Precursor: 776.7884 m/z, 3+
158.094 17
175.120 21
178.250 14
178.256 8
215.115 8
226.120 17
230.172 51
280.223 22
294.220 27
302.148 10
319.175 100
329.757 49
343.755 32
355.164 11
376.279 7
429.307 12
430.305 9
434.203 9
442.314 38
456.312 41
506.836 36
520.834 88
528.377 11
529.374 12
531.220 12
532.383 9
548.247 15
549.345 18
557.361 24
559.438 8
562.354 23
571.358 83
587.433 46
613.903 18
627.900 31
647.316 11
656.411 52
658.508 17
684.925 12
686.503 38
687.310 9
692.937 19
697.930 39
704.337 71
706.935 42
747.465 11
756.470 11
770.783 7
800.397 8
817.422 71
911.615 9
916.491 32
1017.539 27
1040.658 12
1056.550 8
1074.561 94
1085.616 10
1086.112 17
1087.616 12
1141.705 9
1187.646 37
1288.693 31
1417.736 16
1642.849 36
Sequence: [+229.1629]-K[+229.1629]VPQETLGTVLGVNDSGR
Assignment confidence: firm, 99%
Next best: none in contention
Molecular formula: C95[13C]8H176N26[15N]2O32
Calculated mass: 2327.3215 Da
Explained intensity: 79%
Backbone bonds with an ion: 15 of 17
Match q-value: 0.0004
From protein: Lon protease (lon, B8FVH1)
Location: 144-161
Measured neutral mass: 2327.343 Da
Order taken from the database: P3-Q4, S16-G17
Labelled peaks:
| m/z | ion |
|---|---|
| 175.120 | y1+ |
| 319.175 | y3+ |
| 434.203 | y4+ |
| 548.247 | y5+ |
| 647.316 | y6+ |
| 704.337 | y7+ |
| 817.422 | y8+ |
| 916.491 | y9+ |
| 1017.539 | y10+ |
| 1074.561 | y11+ |
| 1187.646 | y12+ |
| 1288.693 | y13+ |
| 1417.736 | y14+ |
| 1642.849 | y16+ |
| 587.433 | b1+ |
| 294.220 | b1++ |
| 686.503 | b2+ |
| 343.755 | b2++ |
| 911.615 | b4+ |
| 456.312 | b4++ |
| 1040.658 | b5+ |
| 520.834 | b5++ |
| 1141.705 | b6+ |
| 571.358 | b6++ |
| 627.900 | b7++ |
| 656.411 | b8++ |
| 706.935 | b9++ |
| 756.470 | b10++ |
| 158.094 | y1-NH3+ |
| 215.115 | y2-NH3+ |
| 302.148 | y3-NH3+ |
| 531.220 | y5-NH3+ |
| 687.310 | y7-NH3+ |
| 800.397 | y8-NH3+ |
| 1056.550 | y11-H2O+ |
| 562.354 | b6-H2O++ |
| 697.930 | b9-H2O++ |
| 747.465 | b10-H2O++ |
| 559.438 | a1+ |
| 658.508 | a2+ |
| 770.783 | precursor-H2O+++ |
| 226.120 | int PQ |
| 355.164 | int PQE |
| 230.172 | cleaved tag |

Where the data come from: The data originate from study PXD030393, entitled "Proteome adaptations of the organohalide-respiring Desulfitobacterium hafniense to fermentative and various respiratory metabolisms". Origin (species): Desulfitobacterium hafniense DCB-2. Recorded for this sample: strain: DCB-2; material: cells; extract: OFF-Gel peptide fraction; fraction: 06. Cleavage enzyme: trypsin. Data were collected with HCD fragmentation on Orbitrap Fusion Lumos.